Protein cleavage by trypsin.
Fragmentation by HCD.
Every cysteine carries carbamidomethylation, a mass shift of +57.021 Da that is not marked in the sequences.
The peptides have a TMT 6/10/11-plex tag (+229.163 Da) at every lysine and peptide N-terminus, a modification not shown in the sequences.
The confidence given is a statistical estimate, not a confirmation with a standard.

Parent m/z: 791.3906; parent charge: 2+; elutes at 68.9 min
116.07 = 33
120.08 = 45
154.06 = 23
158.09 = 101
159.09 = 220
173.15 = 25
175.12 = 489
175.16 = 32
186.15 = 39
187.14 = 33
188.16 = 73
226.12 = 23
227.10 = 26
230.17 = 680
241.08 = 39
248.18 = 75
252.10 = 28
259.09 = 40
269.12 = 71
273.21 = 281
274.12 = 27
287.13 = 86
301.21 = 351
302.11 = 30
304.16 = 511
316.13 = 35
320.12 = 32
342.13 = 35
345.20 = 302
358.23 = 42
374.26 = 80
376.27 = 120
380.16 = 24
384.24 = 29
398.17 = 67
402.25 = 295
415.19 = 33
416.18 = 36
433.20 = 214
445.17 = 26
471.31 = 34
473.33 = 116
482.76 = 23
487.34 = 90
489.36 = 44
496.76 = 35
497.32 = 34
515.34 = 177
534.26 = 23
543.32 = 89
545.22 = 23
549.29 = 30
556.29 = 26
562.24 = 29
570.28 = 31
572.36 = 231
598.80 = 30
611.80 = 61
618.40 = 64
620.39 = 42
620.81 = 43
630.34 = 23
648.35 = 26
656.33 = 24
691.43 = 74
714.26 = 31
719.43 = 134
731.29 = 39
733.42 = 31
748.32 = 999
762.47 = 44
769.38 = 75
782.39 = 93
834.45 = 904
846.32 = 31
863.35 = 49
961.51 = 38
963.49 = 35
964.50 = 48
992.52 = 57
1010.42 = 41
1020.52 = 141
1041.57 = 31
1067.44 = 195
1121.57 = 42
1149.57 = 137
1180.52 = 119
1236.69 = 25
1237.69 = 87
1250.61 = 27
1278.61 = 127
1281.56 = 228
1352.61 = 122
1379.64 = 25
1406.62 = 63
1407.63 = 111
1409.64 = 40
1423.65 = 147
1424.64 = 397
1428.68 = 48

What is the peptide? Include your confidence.
ATLGFDWEEER
Estimated confidence: 99%
Runners-up: n/a

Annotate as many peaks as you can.
120.08 (F immonium), 158.09 (y1-NH3), 159.09 (W immonium), 175.12 (y1), 230.17 (intact tag), 241.08 (internal EE-H2O), 259.09 (internal EE), 273.21 (a1), 274.12 (internal DW-CO), 287.13 (y2-NH3), 301.21 (b1), 302.11 (internal DW), 304.16 (y2), 316.13 (internal WE), 320.12 (internal GFD), 374.26 (a2), 384.24 (b2-H2O), 402.25 (b2), 415.19 (y3-H2O), 416.18 (y3-NH3), 433.20 (y3), 445.17 (internal WEE), 487.34 (a3), 497.32 (b3-H2O), 515.34 (b3), 545.22 (y4-NH3), 562.24 (y4), 572.36 (b4), 691.43 (a5), 719.43 (b5), 731.29 (y5-NH3), 748.32 (y5), 782.39 (prec-H2O²⁺), 834.45 (b6), 846.32 (y6-NH3), 863.35 (y6), 1010.42 (y7), 1020.52 (b7), 1067.44 (y8), 1121.57 (a8), 1149.57 (b8), 1180.52 (y9), 1250.61 (a9), 1278.61 (b9), 1281.56 (y10)